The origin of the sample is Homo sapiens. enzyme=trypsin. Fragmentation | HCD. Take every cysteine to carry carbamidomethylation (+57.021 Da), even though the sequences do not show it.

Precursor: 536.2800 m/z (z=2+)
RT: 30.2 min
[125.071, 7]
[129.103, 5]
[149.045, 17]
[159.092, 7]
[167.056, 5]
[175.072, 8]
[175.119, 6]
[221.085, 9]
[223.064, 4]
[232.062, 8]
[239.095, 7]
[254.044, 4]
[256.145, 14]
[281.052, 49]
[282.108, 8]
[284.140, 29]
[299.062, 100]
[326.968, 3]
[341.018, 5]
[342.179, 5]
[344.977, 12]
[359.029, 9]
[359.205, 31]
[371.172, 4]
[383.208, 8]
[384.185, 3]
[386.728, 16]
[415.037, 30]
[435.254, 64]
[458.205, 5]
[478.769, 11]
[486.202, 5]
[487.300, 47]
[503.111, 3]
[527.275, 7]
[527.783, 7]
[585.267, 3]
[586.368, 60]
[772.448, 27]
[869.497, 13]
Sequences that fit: {"DSPWVKPSR": 0.90}
Molecular formula: C48H74N14O14; Calculated mass: 1070.5509 Da; Precursor mass error: -5.1 ppm; Share of listed intensity explained: 57%; Organism: Homo sapiens; Observed mass: 1070.545 Da
Ions assigned: 175.119 -> y1; 359.205 -> y3; 487.300 -> y4; 586.368 -> y5; 772.448 -> y6; 386.728 -> y6++; 869.497 -> y7; 435.254 -> y7++; 478.769 -> y8++; 486.202 -> b4; 585.267 -> b5; 342.179 -> y3-NH3; 282.108 -> b3-H2O; 175.072 -> a2; 458.205 -> a4; 527.275 -> precursor-H2O++; 256.145 -> internal-PW-CO; 284.140 -> internal-PW; 371.172 -> internal-SPW; 383.208 -> internal-PWV; 159.092 -> immonium W